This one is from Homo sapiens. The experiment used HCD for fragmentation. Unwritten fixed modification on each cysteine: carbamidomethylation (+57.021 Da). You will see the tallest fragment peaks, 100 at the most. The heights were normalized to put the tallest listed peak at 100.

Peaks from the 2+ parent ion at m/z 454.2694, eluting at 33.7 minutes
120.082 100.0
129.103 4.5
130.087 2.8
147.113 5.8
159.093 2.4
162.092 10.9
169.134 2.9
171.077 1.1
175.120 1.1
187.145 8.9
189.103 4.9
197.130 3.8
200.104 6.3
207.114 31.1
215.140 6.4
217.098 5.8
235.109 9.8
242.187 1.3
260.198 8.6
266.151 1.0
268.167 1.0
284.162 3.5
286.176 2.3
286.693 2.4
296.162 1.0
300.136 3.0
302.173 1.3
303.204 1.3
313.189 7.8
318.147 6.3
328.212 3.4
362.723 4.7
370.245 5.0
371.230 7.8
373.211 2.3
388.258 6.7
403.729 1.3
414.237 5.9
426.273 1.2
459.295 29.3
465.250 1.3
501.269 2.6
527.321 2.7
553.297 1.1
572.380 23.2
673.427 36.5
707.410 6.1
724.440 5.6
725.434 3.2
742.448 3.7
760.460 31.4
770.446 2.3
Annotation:
147.11,y1
260.20,y2
388.26,y3
459.30,y4
572.38,y5
286.69,y5²⁺
673.43,y6
760.46,y7
235.11,b2
129.10,y1-H2O
130.09,y1-NH3
242.19,y2-H2O
370.25,y3-H2O
371.23,y3-NH3
328.21,y6-H2O²⁺
742.45,y7-H2O
217.10,b2-H2O
318.15,b3-H2O
207.11,a2
187.15,TL-CO internal
197.13,TL-H2O internal
200.10,AQ internal
215.14,TL internal
268.17,TLA-H2O internal
284.16,STL-H2O internal
286.18,TLA internal
302.17,STL internal
313.19,LAQ internal
373.21,STLA internal
414.24,TLAQ internal
426.27,LAQL internal
120.08,immonium F
Best candidate: FSTLAQLK
Confidence: 99%
Other candidates: n/a
PTMs: none | Elemental formula: C42H70N10O12 | Theoretical neutral mass: 906.5175 Da | Intensity explained: 86% | Backbone bonds with an ion: 7 of 7 | Protein match: B-cell antigen receptor complex-associated protein beta chain (CD79B, P40259) | Position in protein: 145-152 | Observed mass: 906.524 Da | Order not fixed by the main ion series: none